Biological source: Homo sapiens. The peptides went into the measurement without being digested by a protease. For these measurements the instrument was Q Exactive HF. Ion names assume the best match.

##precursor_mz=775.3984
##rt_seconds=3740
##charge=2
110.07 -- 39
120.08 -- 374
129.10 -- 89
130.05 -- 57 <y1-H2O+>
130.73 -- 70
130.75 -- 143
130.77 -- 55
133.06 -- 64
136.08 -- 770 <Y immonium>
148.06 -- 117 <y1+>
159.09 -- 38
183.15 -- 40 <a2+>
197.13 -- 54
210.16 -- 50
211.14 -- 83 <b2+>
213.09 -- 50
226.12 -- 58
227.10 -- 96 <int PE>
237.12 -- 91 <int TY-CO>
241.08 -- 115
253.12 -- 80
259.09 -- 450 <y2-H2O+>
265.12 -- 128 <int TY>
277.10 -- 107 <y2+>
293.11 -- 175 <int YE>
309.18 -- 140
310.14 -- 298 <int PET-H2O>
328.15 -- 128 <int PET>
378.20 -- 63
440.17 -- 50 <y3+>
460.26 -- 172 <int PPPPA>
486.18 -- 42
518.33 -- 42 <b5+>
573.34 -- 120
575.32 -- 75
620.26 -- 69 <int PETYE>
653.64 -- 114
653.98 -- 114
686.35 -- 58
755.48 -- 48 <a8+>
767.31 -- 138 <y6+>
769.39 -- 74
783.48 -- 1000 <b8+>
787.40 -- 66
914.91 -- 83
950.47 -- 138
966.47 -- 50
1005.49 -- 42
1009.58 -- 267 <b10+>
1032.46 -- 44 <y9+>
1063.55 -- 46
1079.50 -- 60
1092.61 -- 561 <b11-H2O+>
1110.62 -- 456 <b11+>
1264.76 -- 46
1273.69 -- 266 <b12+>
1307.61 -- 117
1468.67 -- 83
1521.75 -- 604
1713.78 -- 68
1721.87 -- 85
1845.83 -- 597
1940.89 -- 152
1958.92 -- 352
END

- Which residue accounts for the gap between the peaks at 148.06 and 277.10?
  Observed 129.04, residue mass 129.04, matched to glutamate (E).

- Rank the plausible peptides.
  IPLPPPPAPETYEE
Match confidence: 90%
Other possibilities: none in contention

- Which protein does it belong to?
  KH domain-containing, RNA-binding, signal transduction-associated protein 1 (KHDRBS1, Q07666), residues 355 to 368.

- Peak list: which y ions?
  y1, y2, y3, y6 and y9.